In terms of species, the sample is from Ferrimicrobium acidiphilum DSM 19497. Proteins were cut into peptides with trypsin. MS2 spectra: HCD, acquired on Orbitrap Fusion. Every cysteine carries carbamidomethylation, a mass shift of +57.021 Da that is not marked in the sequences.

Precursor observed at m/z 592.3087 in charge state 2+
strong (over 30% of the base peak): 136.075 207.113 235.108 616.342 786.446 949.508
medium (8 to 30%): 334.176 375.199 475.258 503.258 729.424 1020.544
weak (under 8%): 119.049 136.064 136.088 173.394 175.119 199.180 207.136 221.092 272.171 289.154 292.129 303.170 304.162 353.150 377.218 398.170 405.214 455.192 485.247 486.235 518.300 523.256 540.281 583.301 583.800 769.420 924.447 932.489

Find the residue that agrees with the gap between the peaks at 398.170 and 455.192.
Peak-to-peak difference 57.022; matches glycine (G), residue mass 57.021.

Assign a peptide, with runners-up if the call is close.
YAYGLLQAER
ID confidence: 99%
Alternatives: n/a

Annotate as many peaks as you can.
175.119 -> y1+ | 304.162 -> y2+ | 375.199 -> y3+ | 503.258 -> y4+ | 616.342 -> y5+ | 729.424 -> y6+ | 786.446 -> y7+ | 949.508 -> y8+ | 475.258 -> y8++ | 1020.544 -> y9+ | 235.108 -> b2+ | 398.170 -> b3+ | 455.192 -> b4+ | 485.247 -> y4-H2O+ | 486.235 -> y4-NH3+ | 769.420 -> y7-NH3+ | 932.489 -> y8-NH3+ | 207.113 -> a2+ | 583.301 -> prec-H2O++ | 583.800 -> prec-NH3++ | 221.092 -> int YG | 292.129 -> int AYG | 334.176 -> int YGL | 405.214 -> int AYGL | 136.075 -> immonium Y

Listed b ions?
b2, b3 and b4.

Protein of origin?
Peptide chain release factor 2 (prfB, A0A0D8FUY5), residues 183 to 192.

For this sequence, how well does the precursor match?
m/z calculated: 592.3089. Resulting error: -0.4 ppm.

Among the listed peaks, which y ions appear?
y1, y2, y3, y4, y5, y6, y7, y8 and y9.